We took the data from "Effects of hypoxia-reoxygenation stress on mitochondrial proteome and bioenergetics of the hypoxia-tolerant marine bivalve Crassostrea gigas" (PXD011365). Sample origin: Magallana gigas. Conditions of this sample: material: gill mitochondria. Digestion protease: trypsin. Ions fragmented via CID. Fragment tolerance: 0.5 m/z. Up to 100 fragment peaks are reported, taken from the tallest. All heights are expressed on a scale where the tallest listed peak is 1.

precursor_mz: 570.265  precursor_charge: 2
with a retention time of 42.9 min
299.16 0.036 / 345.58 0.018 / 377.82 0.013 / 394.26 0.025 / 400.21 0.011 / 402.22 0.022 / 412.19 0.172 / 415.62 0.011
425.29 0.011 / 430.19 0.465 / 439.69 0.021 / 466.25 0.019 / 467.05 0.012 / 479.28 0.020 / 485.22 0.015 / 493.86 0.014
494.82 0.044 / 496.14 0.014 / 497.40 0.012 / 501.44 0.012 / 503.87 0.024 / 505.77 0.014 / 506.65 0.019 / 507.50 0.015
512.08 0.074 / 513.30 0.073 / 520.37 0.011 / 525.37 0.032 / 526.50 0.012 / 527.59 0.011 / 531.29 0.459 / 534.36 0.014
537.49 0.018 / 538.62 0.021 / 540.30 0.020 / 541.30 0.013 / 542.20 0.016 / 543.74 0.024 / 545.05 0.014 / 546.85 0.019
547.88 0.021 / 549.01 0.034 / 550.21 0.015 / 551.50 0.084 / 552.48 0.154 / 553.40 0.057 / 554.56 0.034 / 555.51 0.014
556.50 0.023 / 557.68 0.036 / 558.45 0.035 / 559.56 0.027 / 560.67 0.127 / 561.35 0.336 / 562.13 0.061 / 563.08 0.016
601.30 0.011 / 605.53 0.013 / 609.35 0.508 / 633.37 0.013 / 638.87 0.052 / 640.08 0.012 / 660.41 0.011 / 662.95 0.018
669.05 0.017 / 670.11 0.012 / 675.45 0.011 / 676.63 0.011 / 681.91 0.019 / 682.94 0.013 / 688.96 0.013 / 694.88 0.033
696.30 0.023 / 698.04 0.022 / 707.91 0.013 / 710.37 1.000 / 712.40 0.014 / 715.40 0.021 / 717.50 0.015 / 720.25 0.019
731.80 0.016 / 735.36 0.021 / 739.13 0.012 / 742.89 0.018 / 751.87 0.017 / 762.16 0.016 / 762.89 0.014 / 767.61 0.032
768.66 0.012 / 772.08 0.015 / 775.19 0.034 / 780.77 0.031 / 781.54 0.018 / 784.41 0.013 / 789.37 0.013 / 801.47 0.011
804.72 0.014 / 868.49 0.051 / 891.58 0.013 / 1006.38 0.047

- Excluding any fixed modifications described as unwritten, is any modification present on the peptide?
  No, nothing to report.

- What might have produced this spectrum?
  SALSATPSSGFD
Probability correct: 99%

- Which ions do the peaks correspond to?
  a5 402.22
b5-18 412.19
b5 430.19
y5 512.08
b6 531.29
precursor-18^2 561.35
y6 609.35
y7 710.37
b8 715.40
y9 868.49
b11 1006.38

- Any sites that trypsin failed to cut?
  Missed cleavages: none.

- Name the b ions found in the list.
  b5, b6, b8 and b11.

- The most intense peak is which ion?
  The signal at m/z 710.37 corresponds to y7, namely the last 7 residues (TPSSGFD), charge 1+.